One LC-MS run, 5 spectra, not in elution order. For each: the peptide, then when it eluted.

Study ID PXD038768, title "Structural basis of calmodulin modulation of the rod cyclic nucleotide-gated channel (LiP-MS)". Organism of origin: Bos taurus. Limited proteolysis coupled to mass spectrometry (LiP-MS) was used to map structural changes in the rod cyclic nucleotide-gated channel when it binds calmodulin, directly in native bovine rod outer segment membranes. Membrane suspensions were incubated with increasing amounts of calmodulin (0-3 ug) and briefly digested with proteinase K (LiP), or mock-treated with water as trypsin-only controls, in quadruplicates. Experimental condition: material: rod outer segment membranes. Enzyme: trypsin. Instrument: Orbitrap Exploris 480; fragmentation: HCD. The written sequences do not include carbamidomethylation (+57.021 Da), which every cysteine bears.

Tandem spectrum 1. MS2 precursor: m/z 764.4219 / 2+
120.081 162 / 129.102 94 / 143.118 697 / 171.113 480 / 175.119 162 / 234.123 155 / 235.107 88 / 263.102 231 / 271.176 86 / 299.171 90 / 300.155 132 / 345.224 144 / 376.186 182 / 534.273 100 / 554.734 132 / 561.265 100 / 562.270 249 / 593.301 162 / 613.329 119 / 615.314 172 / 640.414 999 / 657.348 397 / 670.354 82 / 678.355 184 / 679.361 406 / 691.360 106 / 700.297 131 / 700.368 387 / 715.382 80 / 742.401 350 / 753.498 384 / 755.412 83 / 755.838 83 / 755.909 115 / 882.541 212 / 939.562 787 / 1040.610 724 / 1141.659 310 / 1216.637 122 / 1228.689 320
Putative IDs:
1) GLESTTGEIPVVAVR | 0.99
Assigned peaks:
* 640.414 = y6
* 939.562 = y9
* 1040.610 = y10
* 143.118 = a2
* 171.113 = b2
* 753.498 = y7
* 1228.689 = y12
* 1141.659 = y11
* 882.541 = y8
* 175.119 = y1
* 345.224 = y3
* 300.155 = b3
* 755.909 = prec-17^2
* 755.412 = prec-18^2
Elution time: 85.8 minutes

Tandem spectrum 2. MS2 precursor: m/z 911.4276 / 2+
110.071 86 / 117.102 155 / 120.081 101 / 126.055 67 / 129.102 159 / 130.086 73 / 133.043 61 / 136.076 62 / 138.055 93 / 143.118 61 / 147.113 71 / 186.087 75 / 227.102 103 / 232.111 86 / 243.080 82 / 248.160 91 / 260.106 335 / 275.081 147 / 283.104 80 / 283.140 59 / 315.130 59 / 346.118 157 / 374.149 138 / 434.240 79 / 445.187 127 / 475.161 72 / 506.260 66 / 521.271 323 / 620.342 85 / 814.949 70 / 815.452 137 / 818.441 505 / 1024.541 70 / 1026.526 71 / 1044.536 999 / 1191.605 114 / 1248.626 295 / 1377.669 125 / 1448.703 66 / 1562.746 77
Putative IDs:
1) VCNAEGFPEPTVSWTK | 0.99
Assigned peaks:
* 1044.536 = y9
* 818.441 = y7
* 260.106 = b2
* 521.271 = y4
* 1248.626 = y11
* 129.102 = y1-18
* 346.118 = int. CNA
* 275.081 = int. CN
* 374.149 = b3
* 445.187 = b4
* 1377.669 = y12
* 1191.605 = y10
* 227.102 = int. PE
* 120.081 = imm(F)
* 248.160 = y2
* 232.111 = a2
* 620.342 = y5
* 434.240 = y3
* 1562.746 = y14
* 186.087 = int. NA
* 130.086 = y1-17
* 475.161 = int. CNAE
* 147.113 = y1
* 1026.526 = y9-18
* 1448.703 = y13
* 133.043 = imm(C(cam))
* 315.130 = int. NAE
Elution time: 87.9 minutes

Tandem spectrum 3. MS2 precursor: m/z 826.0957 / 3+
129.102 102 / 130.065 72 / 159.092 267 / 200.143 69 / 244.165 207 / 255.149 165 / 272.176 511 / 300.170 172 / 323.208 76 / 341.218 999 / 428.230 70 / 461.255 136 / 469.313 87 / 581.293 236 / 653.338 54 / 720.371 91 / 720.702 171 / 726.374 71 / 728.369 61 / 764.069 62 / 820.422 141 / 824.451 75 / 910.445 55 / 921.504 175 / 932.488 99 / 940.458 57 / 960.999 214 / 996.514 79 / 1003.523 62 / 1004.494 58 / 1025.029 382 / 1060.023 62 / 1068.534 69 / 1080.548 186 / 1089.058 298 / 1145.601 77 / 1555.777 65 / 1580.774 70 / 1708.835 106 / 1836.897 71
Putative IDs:
1) WLQGAGPHRPAPGETPPEEKPPK | 0.99
Assigned peaks:
* 341.218 = y3
* 272.176 = a2
* 1025.029 = y20^2
* 1089.058 = y21^2
* 159.092 = imm(W)
* 581.293 = int. PPEEK
* 960.999 = y18^2
* 244.165 = y2
* 1080.548 = y21-17^2
* 921.504 = y8
* 300.170 = b2
* 820.422 = prec-17^3
* 461.255 = y8^2
* 129.102 = y1-18
* 932.488 = y17^2
* 469.313 = y4
* 996.514 = y19^2
* 1145.601 = y22^2
* 323.208 = y3-18
* 824.451 = y7
* 726.374 = y21^3
* 428.230 = b3
* 1068.534 = b20^2
* 1555.777 = b15
* 1060.023 = b20-17^2
* 1003.523 = b9
* 764.069 = y22^3
* 1004.494 = b19^2
* 653.338 = y12^2
Elution time: 47.4 minutes

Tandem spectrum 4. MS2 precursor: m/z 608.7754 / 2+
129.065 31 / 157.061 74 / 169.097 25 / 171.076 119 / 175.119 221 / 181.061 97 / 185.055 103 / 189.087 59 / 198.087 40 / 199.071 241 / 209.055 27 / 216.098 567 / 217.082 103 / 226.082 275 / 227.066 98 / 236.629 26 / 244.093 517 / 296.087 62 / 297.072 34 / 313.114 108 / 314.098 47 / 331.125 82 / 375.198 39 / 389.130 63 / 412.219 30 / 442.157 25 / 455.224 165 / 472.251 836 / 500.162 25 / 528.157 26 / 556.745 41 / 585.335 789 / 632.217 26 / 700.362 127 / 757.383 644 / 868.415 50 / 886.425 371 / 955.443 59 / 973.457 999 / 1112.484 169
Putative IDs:
1) NESEGDIPAER | 0.99
Assigned peaks:
* 973.457 = y9
* 472.251 = y4
* 585.335 = y5
* 757.383 = y7
* 216.098 = a2
* 244.093 = b2
* 886.425 = y8
* 226.082 = b2-18
* 199.071 = int. ES-18
* 175.119 = y1
* 455.224 = y4-17
* 700.362 = y6
* 313.114 = b3-18
* 217.082 = int. ES
* 227.066 = b2-17
* 331.125 = b3
* 389.130 = int. SEGD
* 955.443 = y9-18
* 189.087 = int. ES-28
* 868.415 = y8-18
* 314.098 = b3-17
* 375.198 = y3
* 632.217 = b6
* 442.157 = b4-18
* 500.162 = b5-17
* 169.097 = int. PA
Elution time: 30.5 minutes

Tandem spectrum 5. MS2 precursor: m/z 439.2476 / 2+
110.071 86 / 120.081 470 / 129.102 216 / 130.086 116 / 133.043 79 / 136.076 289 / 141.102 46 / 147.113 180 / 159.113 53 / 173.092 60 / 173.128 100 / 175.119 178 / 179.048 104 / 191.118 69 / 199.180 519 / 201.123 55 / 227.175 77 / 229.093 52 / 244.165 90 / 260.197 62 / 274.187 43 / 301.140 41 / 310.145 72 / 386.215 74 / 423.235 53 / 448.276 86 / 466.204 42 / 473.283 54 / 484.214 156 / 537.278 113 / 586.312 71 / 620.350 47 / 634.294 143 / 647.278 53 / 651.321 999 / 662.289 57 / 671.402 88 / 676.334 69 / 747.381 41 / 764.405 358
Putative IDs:
1) IINNFTR | 0.99
Assigned peaks:
* 651.321 = y5
* 199.180 = a2
* 120.081 = imm(F)
* 764.405 = y6
* 175.119 = y1
* 634.294 = y5-17
* 537.278 = y4
* 227.175 = b2
* 423.235 = y3
* 229.093 = int. NN
* 747.381 = y6-17
Elution time: 42.3 minutes